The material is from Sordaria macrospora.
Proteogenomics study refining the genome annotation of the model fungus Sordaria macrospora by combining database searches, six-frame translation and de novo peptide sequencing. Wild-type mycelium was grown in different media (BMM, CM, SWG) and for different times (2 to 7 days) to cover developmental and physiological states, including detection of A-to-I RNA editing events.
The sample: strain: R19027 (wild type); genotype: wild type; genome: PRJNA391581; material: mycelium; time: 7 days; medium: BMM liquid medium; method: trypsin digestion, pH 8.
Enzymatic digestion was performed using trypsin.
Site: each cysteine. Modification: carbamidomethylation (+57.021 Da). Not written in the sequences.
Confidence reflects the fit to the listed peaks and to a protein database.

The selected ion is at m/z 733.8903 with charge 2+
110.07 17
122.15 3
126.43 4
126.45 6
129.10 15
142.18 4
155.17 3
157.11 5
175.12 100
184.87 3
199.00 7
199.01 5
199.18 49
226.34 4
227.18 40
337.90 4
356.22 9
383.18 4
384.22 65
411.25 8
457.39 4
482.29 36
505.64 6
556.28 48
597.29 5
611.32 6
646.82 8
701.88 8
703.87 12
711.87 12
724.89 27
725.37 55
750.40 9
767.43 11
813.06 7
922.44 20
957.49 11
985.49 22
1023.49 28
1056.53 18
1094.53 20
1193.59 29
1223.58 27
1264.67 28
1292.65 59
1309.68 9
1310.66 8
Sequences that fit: {"LLEATGDREAHVR": "99%"}
PTMs: none
Calculated monoisotopic mass: 1465.7637 Da
Error: +1.6 ppm
Explained intensity: 86%
Bonds covered: 8 of 12
Residues whose order the peaks leave open: A4-D7
What each peak is:
110.07 17 immonium H
122.15 3 ?
126.43 4 ?
126.45 6 ?
129.10 15 ?
142.18 4 ?
155.17 3 ?
157.11 5 y1-H2O
175.12 100 y1
184.87 3 ?
199.00 7 ?
199.01 5 ?
199.18 49 a2
226.34 4 ?
227.18 40 b2
337.90 4 ?
356.22 9 b3
383.18 4 ?
384.22 65 y6++
411.25 8 y3
457.39 4 ?
482.29 36 y4
505.64 6 ?
556.28 48 y10++
597.29 5 b11++
611.32 6 y5
646.82 8 b12++
701.88 8 ?
703.87 12 ?
711.87 12 ?
724.89 27 precursor-H2O++
725.37 55 precursor-NH3++
750.40 9 y6-NH3
767.43 11 y6
813.06 7 ?
922.44 20 y8-NH3
957.49 11 a9
985.49 22 b9
1023.49 28 y9-NH3
1056.53 18 b10
1094.53 20 y10-NH3
1193.59 29 b11
1223.58 27 y11-NH3
1264.67 28 a12
1292.65 59 b12
1309.68 9 ?
1310.66 8 ?